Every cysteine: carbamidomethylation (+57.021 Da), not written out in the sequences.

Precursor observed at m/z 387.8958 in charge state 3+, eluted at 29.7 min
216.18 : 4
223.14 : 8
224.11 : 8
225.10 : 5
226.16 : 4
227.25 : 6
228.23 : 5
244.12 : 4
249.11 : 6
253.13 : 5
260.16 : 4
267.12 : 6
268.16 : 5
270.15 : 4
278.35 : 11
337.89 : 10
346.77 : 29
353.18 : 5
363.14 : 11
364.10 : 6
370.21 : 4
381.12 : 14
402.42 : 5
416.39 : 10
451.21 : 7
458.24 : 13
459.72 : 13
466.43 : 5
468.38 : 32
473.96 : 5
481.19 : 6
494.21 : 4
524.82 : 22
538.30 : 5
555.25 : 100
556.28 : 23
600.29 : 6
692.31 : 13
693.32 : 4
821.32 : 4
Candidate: LINEHPGLLR
Estimated probability: 0.99
Modified residues: none; Calculated mass: 1160.6666 Da; Intensity explained: 65%; Bonds covered: 8 of 9; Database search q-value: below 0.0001; Protein: Global transcriptional regulator Spx (spx, O31602); Precursor neutral mass: 1160.666 Da
Assignments: 458.24 is y4; 555.25 is y5; 278.35 is y5(2+); 692.31 is y6; 346.77 is y6(2+); 821.32 is y7; 468.38 is y8(2+); 524.82 is y9(2+); 227.25 is b2; 381.12 is b7(2+); 494.21 is b9(2+); 459.72 is y8-17(2+) or y8-18(2+); 556.28 is y5 iso1; 693.32 is y6 iso1

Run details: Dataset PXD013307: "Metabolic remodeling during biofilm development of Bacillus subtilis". Sample from Bacillus subtilis subsp. subtilis NCIB 3610 = ATCC 6051 = DSM 10. Sample conditions: strain: NCIB 3610; material: pellicle biofilm cells; time: 32 h. Enzymatic digestion was performed using trypsin. Dissociation method: HCD. MS2 resolution: low (0.5 m/z tolerance).